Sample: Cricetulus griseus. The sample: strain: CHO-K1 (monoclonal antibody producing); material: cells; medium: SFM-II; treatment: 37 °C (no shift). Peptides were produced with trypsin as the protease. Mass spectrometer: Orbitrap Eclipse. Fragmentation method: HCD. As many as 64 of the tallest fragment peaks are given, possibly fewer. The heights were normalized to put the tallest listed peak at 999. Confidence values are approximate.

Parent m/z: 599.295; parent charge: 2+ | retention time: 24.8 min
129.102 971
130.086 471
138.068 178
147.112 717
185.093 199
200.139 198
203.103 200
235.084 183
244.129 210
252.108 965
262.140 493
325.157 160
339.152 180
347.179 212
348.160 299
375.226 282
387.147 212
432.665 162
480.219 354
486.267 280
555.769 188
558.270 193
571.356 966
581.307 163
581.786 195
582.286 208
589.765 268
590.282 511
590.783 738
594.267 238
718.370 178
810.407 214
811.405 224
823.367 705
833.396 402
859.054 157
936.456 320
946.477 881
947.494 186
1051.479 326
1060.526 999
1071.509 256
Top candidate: HNLDNTQLDK, 99%
Calculated mass: 1196.5786 Da
Intensity explained: 69%
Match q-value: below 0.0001
Measured neutral mass: 1196.575 Da
Order not fixed by the main ion series: none
Ion assignments: 147.112 y1; 262.140 y2; 375.226 y3; 718.370 y6; 833.396 y7; 946.477 y8; 1060.526 y9; 252.108 b2; 480.219 b4; 594.267 b5; 348.160 b6++; 823.367 b7; 936.456 b8; 1051.479 b9; 129.102 y1-H2O; 130.086 y1-NH3; 244.129 y2-H2O; 235.084 b2-NH3; 347.179 b3-H2O; 339.152 b6-H2O++; 590.282 p-H2O++; 590.783 p-NH3++